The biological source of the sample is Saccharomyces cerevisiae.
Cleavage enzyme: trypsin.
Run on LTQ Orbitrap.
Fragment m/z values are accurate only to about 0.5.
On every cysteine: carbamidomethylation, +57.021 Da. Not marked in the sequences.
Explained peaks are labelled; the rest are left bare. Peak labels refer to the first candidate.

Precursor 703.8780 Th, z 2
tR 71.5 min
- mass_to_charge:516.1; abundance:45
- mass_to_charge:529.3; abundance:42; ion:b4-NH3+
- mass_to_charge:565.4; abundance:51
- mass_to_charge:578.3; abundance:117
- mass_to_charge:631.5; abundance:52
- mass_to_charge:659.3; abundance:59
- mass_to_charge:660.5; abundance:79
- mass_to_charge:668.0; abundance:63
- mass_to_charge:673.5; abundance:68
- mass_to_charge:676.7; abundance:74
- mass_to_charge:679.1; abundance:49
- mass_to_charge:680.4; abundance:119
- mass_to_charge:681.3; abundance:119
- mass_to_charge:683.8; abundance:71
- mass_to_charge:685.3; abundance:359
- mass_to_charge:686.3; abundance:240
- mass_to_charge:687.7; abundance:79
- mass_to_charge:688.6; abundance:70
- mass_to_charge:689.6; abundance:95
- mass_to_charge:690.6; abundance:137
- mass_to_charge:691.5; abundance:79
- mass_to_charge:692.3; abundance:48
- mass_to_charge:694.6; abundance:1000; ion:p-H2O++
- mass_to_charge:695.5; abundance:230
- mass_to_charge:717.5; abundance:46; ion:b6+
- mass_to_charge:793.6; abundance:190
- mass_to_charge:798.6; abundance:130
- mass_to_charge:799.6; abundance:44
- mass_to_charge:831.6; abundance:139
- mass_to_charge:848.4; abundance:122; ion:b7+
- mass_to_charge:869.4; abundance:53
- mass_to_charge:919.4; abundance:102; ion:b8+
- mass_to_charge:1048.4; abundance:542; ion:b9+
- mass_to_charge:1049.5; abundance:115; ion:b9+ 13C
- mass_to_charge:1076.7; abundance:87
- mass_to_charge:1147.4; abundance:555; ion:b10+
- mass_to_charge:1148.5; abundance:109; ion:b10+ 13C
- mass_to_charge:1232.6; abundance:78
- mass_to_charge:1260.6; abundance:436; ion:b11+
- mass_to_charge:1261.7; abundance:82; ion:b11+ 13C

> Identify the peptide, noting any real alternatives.
REFINGMAEVIK
Match confidence: 0.99

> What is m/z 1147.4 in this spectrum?
m/z 1147.4 is due to b10+, that is, the first 10 residues (REFINGMAEV), charge 1+.

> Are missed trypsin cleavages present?
The peptide has 1, after R1.

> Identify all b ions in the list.
b6, b7, b8, b9, b10 and b11.

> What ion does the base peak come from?
The signal at m/z 694.6 corresponds to p-H2O++, namely the whole peptide after loss of water.